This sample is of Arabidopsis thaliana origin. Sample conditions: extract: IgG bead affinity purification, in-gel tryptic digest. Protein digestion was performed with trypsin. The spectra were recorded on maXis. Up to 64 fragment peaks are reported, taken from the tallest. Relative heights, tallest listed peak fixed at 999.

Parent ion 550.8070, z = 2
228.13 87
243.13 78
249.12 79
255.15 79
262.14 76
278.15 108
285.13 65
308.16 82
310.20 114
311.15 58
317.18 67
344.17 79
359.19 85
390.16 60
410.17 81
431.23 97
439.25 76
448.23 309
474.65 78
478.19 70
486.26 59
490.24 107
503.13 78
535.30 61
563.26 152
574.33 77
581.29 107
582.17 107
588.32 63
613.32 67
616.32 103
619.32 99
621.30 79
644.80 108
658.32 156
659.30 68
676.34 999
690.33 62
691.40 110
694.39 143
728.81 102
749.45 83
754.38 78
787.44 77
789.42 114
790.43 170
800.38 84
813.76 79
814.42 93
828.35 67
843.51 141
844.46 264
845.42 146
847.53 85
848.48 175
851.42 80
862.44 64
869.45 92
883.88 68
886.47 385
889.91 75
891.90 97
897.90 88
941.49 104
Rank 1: ITPILDSWR (0.99)
Modifications: none | Elemental formula: C51H81N13O14 | Calculated monoisotopic mass: 1099.6026 Da | Error: -2.9 ppm | Intensity explained: 32% | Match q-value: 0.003 | Order not fixed by the main ion series: I1-T2, S7-R9
Identified fragments: 448.23 -> y3 | 563.26 -> y4 | 676.34 -> y5 | 789.42 -> y6 | 886.47 -> y7 | 344.17 -> y2-NH3 | 658.32 -> y5-H2O | 869.45 -> y7-NH3 | 439.25 -> int(PILD)